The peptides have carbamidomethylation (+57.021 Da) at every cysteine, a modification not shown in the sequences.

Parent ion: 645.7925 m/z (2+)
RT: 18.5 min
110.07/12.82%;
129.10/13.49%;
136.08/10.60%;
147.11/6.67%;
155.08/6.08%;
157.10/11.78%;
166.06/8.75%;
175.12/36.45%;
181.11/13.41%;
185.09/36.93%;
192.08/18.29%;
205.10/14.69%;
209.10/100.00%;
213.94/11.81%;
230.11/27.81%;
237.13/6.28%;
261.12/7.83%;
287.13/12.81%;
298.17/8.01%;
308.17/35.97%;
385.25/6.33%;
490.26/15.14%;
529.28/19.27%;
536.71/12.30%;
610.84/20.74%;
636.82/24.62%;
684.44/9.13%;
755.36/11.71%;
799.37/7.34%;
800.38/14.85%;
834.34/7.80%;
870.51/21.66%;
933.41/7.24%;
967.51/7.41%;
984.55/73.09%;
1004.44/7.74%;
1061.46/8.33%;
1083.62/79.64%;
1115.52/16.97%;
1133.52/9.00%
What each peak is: y2 +PN at 230.11, y3 +G at 287.13, b7 at 834.34, b8 +V at 933.41, b9 +A at 1004.44, b10 +G at 1061.46, a2 at 205.10, imm. H at 110.07, imm. Y at 136.08
Ranking:
1. TMTYAHEVAGPN (0.50)

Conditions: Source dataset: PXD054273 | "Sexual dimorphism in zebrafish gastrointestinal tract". The sample was sourced from Danio rerio. Conditions of this sample: material: gastrointestinal tract. The peptides come from proteins digested with trypsin. Recorded with HCD fragmentation (instrument: Q Exactive HF).